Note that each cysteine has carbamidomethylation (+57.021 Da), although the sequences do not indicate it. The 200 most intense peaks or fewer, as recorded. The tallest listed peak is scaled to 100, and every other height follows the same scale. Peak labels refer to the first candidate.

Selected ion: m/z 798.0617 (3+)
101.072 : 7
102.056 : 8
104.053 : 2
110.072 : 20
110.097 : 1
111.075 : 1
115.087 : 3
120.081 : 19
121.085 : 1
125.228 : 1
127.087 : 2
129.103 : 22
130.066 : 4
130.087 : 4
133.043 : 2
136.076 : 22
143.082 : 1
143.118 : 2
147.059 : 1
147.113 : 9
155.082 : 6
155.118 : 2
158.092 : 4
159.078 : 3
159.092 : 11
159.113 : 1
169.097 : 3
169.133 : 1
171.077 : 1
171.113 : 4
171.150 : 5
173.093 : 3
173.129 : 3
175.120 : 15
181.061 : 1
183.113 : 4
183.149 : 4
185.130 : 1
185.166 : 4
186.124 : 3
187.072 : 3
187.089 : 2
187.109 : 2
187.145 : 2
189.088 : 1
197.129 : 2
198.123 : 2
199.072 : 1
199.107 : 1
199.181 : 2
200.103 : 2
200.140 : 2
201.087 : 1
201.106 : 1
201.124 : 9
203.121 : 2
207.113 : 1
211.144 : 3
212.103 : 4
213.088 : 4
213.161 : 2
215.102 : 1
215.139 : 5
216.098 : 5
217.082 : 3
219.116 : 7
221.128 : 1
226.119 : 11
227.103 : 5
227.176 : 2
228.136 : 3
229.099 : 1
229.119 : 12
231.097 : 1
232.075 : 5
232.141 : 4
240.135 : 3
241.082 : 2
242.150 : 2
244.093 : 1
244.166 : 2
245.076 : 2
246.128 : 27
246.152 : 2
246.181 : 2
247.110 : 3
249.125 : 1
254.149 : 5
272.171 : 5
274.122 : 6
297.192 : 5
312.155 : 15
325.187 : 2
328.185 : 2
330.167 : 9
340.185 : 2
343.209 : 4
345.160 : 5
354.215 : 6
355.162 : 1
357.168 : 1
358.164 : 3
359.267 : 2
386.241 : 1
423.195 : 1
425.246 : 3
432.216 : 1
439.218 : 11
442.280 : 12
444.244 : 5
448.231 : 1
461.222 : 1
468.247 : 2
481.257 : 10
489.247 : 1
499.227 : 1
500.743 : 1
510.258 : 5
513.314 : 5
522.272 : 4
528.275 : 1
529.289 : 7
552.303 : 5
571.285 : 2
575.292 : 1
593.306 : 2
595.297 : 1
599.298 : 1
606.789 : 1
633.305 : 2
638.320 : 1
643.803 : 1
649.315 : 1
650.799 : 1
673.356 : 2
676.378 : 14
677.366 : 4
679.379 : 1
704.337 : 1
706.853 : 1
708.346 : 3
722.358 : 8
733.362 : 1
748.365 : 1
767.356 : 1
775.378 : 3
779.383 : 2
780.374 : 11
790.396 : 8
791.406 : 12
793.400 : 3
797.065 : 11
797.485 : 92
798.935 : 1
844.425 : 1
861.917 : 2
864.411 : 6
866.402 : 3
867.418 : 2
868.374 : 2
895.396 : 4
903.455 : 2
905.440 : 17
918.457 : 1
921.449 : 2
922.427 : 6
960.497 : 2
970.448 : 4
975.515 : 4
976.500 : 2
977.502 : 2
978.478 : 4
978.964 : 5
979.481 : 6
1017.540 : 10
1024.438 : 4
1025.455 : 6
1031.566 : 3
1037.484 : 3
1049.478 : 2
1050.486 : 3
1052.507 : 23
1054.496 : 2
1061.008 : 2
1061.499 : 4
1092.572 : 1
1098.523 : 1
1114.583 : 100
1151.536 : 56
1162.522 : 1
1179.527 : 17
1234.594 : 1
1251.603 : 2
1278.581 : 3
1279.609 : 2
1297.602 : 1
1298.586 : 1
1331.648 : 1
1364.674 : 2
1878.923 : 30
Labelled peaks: 1114.583 (y10+); 1151.536 (a10+); 1052.507 (b19-NH3++); 129.103 (a1+); 110.072 (imm(H)); 120.081 (imm(F)); 1179.527 (b10+); 175.120 (y1+); 791.406 (y14-H2O++); 159.092 (imm(W)); 1017.540 (y9+); 330.167 (y5-NH3++); 790.396 (y6+); 722.358 (b6+); 102.056 (imm(E)); 101.072 (imm(Q)); 529.289 (y4+); 272.171 (y2+); 254.149 (internal VPG); 158.092 (y1-NH3+); 212.103 (b3++); 343.209 (y3+); 522.272 (b4+); 1050.486 (b9+); 358.164 (internal EEV); 228.136 (internal GGI); 1278.581 (b11+); 793.400 (b7+); 775.378 (b7-H2O+); 325.187 (internal PGGI); 960.497 (y8+); 921.449 (b8+); 976.500 (y18-H2O++); 593.306 (b5+); 1061.008 (b19++); 111.075 (imm(H) isotope); 461.222 (b8++); 575.292 (b5-H2O+); 1162.522 (b10-NH3+); 121.085 (imm(F) isotope); 704.337 (b6-H2O+); 423.195 (b3+)
Possible identities:
1) K[+27.9949]HEVAEAQEEVPGGINFWAPR: 35%
2) something unlisted: 65%

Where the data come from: Sample origin: Trypanosoma brucei. Experimental condition: material: cells; time: bloodstream form. The protein sample was treated with trypsin for digestion. Run on Q Exactive. Note that fragments of known charge are reported as if singly charged.